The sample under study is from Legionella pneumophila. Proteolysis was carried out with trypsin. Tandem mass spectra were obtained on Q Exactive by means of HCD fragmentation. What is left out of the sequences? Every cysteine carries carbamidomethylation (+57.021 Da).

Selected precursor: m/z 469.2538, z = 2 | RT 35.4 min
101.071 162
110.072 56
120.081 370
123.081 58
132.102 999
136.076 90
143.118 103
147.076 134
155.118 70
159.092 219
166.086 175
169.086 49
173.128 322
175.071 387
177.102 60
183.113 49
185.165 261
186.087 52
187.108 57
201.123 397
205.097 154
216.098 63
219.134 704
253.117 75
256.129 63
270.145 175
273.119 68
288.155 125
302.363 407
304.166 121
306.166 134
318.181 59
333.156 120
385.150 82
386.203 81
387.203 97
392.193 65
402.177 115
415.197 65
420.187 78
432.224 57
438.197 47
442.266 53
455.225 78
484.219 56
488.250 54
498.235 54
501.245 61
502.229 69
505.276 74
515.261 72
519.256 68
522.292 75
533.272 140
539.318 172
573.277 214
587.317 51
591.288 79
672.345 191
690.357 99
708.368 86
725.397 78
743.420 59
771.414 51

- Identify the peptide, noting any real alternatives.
  1. LSQGFVSSL (confidence 99%)

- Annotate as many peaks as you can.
  101.07	immonium Q
120.08	immonium F
132.10	y1
173.13	a2
183.11	b2-18
201.12	b2
219.13	y2
273.12	internal SQG
288.16	y3-18
304.17	internal GFV
306.17	y3
333.16	internal QGF
386.20	b4
420.19	internal SQGF
432.22	internal QGFV
505.28	a5
515.26	b5-18
533.27	b5

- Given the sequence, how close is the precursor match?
  The computed m/z is 469.2531; the error is therefore +1.5 ppm.

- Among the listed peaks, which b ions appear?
  b2, b4 and b5.

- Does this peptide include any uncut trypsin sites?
  Zero.